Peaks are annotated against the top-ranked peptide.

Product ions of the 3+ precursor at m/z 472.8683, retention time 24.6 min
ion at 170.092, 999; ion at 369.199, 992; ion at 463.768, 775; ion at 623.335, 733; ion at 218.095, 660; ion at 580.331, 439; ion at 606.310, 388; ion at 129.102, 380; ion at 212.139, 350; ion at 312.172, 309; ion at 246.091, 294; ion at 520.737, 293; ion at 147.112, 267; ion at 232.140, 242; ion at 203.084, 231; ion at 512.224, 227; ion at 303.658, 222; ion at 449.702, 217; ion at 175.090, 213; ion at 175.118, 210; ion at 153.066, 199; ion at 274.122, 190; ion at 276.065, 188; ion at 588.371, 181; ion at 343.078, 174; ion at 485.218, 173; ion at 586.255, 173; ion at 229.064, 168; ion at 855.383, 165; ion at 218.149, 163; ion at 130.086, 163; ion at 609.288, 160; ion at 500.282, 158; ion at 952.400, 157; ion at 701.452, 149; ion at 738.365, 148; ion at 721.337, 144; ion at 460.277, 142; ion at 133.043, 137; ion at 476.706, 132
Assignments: immonium C(cam) (133.043); int. MA-CO (175.090); y1+ (175.118); int. MA (203.084); a2+ (218.095); b2-NH3+ (229.064); y2+ (232.140); b2+ (246.091); int. MAA (274.122); int. C(cam)D (276.065); y5-NH3++ (303.658); y5++ (312.172); y3+ (369.199); y7++ (449.702); y8-NH3++ (476.706); y8++ (485.218); y9-NH3++ (512.224); y9++ (520.737); y10++ (586.255); y5-NH3+ (606.310); y5+ (623.335); y6-NH3+ (721.337); y6+ (738.365); y8-NH3+ (952.400)
Candidate: NMMAAC(cam)DPR(cit)HGR (90%)
PTMs: carbamidomethylation on C6 and citrullination on R9
Elemental formula: C54H89N21O18S3
Theoretical neutral mass: 1415.5857 Da
Error: -1.8 ppm
Matched intensity: 58%
Bonds covered: 9 of 11
Neutral mass: 1415.583 Da
Order not shown by the fragments: N1-M2, P8-R9

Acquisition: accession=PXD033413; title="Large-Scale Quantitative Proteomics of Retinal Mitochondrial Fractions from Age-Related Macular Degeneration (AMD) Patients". The sample analysed here came from Homo sapiens. The sample: material: retinal pigment epithelium, organelle-enriched fraction; clinical group: early AMD (Minnesota Grading System stage 2). Cleavage enzyme: trypsin. Acquisition was done on Orbitrap Fusion Lumos.